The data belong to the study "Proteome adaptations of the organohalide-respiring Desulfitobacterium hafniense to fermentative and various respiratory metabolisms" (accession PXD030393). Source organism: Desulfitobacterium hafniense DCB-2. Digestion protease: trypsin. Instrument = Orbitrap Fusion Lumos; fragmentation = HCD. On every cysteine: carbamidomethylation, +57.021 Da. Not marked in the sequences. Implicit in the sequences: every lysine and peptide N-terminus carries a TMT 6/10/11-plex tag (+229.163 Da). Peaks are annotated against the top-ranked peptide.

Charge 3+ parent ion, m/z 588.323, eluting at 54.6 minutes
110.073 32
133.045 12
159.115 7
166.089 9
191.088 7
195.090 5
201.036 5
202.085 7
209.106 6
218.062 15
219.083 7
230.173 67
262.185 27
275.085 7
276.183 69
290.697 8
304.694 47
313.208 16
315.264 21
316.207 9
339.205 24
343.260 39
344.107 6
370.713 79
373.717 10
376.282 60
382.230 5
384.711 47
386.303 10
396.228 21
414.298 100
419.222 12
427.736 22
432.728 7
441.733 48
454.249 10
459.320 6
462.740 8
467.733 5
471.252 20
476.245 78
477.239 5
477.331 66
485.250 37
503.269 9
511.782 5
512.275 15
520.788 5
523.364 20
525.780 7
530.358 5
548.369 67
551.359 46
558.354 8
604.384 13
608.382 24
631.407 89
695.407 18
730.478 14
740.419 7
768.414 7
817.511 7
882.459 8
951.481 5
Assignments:
414.298 b(2)
631.407 y(4)-CH4SO
476.245 b(7)-H2O++
276.183 b(3)++
548.369 y(3)
230.173 whole tag
477.331 y(2)
376.282 y(1)
441.733 b(6)++
304.694 b(4)++
384.711 b(5)++
551.359 b(3)
343.260 b(1)
485.250 b(7)++
110.073 Imm-H
608.382 b(4)
339.205 y(4)-H2O++
315.264 a(1)
523.364 a(3)
695.407 y(4)
218.062 internal GC
730.478 y(5)-CH4SO
133.045 Imm-C(cam)
386.303 a(2)
882.459 b(6)
817.511 y(6)-CH4SO
191.088 internal M[Oxidation]A-CO
202.085 internal NS
432.728 b(6)-H2O++
525.780 b(8)-H2O++
219.083 internal M[Oxidation]A
768.414 b(5)
275.085 internal CN
740.419 a(5)
209.106 internal AH
459.320 y(2)-H2O
530.358 y(3)-H2O
951.481 b(7)-H2O
195.090 internal HG
Hits: {"IAHGCNSVM[Oxidation]ATK": "almost certain"}
Modified residues: oxidation on M9; Formula: C68[13C]8H129N19[15N]2O22S2; Monoisotopic mass: 1761.9272 Da; Intensity explained: 77%; Bond coverage: 11 of 11; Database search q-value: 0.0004; From protein: Formate--tetrahydrofolate ligase 2 (fhs2, Q24ZZ8); Residues: 277-288; Protein's organism: Desulfitobacterium hafniense; Termini: one end was not made by the enzyme; Stretches of unproven order: none